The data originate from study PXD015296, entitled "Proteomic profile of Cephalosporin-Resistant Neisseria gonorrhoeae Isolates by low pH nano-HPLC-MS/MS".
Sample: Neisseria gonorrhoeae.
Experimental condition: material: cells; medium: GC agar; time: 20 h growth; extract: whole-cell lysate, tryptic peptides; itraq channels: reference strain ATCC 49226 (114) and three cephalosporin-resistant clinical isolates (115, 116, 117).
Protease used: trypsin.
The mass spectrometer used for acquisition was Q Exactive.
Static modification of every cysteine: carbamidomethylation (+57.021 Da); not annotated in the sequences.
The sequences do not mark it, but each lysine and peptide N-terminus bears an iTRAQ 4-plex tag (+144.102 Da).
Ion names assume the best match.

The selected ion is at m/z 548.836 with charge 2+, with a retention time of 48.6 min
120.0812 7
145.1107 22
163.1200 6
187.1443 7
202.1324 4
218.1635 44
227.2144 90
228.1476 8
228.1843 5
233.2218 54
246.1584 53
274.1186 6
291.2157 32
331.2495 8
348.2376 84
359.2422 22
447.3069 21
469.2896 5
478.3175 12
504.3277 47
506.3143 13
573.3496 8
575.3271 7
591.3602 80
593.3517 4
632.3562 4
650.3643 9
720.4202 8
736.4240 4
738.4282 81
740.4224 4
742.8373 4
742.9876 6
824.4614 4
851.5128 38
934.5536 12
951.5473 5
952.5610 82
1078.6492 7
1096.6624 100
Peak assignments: 291.2157 is y1 +K | 348.2376 is y2 +G | 447.3069 is y3 +V | 504.3277 is y4 +G | 591.3602 is y5 +S | 738.4282 is y6 +F | 851.5128 is y7 +I | 246.1584 is b1 +T | 359.2422 is b2 +I | 506.3143 is b3 +F | 650.3643 is b5 +SG | 573.3496 is y5-H2O | 720.4202 is y6-H2O | 575.3271 is b4-H2O | 632.3562 is b5-H2O | 218.1635 is a1 | 331.2495 is a2 | 478.3175 is a3 | 1096.6624 is parent | 120.0812 is immonium F | 145.1107 is cleaved tag
Peptide call: TIFSGVGK
Certainty: secure, 99%
PTMs: only the fixed ones; Chemical formula: C45[13C]6H85N11[15N]2O13; Calculated monoisotopic mass: 1095.6532 Da; Matched intensity: 69%; Backbone bonds with an ion: 7 of 7; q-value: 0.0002; Source protein: Diaminopimelate decarboxylase (lysA, A0AB38HPL0); Organism: Neisseria gonorrhoeae; Neutral mass: 1095.657 Da; Order not shown by the fragments: none